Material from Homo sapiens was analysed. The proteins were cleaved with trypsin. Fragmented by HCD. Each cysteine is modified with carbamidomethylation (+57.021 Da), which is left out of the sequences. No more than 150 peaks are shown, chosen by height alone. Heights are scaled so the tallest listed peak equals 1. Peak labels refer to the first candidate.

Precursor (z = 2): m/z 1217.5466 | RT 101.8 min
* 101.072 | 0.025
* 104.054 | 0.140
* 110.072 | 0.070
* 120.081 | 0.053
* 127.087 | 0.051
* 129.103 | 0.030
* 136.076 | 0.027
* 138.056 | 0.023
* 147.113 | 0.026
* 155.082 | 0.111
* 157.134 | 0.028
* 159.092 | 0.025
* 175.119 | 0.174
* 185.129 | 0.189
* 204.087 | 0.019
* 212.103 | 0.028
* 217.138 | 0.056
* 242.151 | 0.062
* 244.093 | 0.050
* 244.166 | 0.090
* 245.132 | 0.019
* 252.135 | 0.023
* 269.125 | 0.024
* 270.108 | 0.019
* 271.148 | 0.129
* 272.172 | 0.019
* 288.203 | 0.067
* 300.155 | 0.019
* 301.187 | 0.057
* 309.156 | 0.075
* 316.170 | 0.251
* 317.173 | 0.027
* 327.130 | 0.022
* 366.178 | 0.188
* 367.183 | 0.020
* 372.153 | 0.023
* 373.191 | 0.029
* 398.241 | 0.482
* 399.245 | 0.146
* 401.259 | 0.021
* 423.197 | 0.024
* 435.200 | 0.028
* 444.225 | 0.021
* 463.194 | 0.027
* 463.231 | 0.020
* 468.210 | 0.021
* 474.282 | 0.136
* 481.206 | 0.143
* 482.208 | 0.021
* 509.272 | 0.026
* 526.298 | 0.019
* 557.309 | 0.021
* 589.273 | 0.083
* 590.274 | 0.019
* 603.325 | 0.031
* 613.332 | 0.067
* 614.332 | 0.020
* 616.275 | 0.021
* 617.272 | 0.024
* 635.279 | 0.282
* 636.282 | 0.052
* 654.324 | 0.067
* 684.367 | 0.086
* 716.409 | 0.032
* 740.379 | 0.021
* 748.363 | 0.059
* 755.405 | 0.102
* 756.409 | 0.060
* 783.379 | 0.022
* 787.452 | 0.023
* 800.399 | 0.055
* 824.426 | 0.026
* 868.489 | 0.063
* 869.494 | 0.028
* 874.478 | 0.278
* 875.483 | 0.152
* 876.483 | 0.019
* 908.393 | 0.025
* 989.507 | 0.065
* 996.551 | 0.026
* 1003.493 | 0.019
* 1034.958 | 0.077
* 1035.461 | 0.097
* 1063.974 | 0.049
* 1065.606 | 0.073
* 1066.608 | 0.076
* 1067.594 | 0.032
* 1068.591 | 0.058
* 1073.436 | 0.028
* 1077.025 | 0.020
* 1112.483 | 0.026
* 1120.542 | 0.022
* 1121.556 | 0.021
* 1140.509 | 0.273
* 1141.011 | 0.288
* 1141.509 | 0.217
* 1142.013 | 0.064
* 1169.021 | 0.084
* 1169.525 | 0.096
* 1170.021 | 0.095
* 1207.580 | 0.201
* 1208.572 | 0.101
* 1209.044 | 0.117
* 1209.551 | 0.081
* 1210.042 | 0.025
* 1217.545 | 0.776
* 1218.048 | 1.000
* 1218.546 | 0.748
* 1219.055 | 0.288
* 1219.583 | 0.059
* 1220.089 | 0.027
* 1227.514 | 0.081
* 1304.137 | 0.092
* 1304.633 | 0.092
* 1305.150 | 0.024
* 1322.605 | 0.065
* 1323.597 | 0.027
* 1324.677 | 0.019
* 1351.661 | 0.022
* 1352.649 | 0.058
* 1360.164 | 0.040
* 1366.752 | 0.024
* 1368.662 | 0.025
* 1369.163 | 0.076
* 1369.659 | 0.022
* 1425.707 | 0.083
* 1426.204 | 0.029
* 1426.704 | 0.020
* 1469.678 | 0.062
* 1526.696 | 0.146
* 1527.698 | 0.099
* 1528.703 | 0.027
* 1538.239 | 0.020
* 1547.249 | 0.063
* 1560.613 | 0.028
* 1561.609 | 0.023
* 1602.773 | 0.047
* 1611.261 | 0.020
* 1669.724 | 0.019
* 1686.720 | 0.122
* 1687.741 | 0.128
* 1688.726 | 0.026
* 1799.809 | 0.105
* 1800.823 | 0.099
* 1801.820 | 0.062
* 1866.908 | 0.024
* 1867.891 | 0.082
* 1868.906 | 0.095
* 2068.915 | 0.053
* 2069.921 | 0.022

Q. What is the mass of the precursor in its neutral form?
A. From (m/z − 1.00728) × 2 we get 2433.079 Da.

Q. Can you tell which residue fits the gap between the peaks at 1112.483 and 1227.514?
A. The gap amounts to 115.031; the matching residue is aspartate (D) at residue mass 115.027.

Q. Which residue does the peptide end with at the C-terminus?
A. R = arginine.

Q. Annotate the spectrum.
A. 104.05: imm M | 120.08: imm F | 127.09: a2 | 155.08: b2 | 159.09: imm W | 175.12: y1 | 212.10: int GPG | 252.14: b3 | 269.13: int GPGG | 270.11: int PGD | 288.20: y2 | 309.16: b4 | 327.13: int GPGD | 366.18: b5 | 367.18: b5 M+1 | 463.23: b6 | 474.28: y3 | 481.21: int PGGPGD | 482.21: int PGGPGD M+1 | 603.33: y4 | 617.27: b8-H2O | 635.28: b8 | 636.28: b8 M+1 | 716.41: y5 | 748.36: b9 | 787.45: y6 | 874.48: y7 | 875.48: y7 M+1 | 876.48: y7 M+2 | 908.39: b10 | 989.51: y8 | 1034.96: y18++ | 1035.46: y18++ M+1 | 1112.48: b12 | 1120.54: y9 | 1140.51: y21++ | 1141.01: y21++ M+1 | 1141.51: y21++ M+2 | 1142.01: y21++ M+3 | 1169.02: y22++ | 1169.53: y22++ M+1 | 1170.02: y22++ M+2 | 1207.58: y10 | 1217.55: parent++ | 1218.05: parent++ M+1 | 1218.55: parent++ M+2 | 1219.06: parent++ M+3 | 1227.51: b13 | 1322.61: y11 | 1469.68: y12 | 1526.70: y13 | 1527.70: y13 M+1 | 1528.70: y13 M+2 | 1560.61: b16 | 1561.61: b16 M+1 | 1686.72: y14 | 1799.81: y15 | 1800.82: y15 M+1 | 1801.82: y15 M+2 | 2068.92: y18 | 2069.92: y18 M+1

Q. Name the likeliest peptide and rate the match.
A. PGPGGPGDICGFDSMDSALEWLR
Estimated probability: 99%
Likely co-fragmented peptide: LAMLQNELEGLGDIFHPMNAEEQAQLAASQPGPK, charge 3, m/z 1216.60; its peaks: 147.11: y1 | 185.13: b2 | 244.17: y2 | 301.19: y3 | 316.17: b3 | 398.24: y4 | 526.30: y5 | 557.31: b5 | 613.33: y6 | 684.37: y7 | 755.41: y8 | 800.40: b7 | 868.49: y9 | 996.55: y10 | 1866.91: y18